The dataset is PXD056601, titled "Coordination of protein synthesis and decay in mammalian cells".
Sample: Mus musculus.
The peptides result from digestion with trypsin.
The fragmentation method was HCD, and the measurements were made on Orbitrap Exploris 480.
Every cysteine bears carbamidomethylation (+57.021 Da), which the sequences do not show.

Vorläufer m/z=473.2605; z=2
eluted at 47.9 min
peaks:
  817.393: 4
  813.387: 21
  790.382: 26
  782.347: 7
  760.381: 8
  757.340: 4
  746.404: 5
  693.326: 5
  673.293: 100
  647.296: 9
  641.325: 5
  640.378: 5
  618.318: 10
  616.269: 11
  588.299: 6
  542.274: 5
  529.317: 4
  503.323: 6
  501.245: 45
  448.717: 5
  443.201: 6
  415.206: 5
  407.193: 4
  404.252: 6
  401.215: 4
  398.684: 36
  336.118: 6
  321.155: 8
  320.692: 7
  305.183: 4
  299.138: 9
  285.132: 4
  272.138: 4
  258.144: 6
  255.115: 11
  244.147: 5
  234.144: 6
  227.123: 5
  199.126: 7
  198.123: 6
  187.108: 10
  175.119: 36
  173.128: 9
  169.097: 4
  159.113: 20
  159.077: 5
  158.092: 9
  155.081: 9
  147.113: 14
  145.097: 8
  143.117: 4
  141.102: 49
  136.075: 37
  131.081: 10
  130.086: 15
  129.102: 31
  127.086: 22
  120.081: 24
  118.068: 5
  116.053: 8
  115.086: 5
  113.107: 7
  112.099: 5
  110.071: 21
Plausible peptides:
* SAFHVVASK | 99%
Modifications: none | Formula: C43H68N12O12 | Calculated monoisotopic mass: 944.5080 Da | Intensity explained: 21% | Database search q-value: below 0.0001 | Source protein: Uveal autoantigen with coiled-coil domains and ankyrin repeats (Uaca, Q8CGB3) | Protein's organism: Mus musculus
Fragment matches:
110.071 imm H
120.081 imm F
129.102 y1-H2O+
130.086 y1-NH3+
131.081 a2+
147.113 y1+
159.077 b2+
234.144 y2+
305.183 y3+
320.692 y6++
404.252 y4+
415.206 a4+
443.201 b4+
503.323 y5+
542.274 b5+
640.378 y6+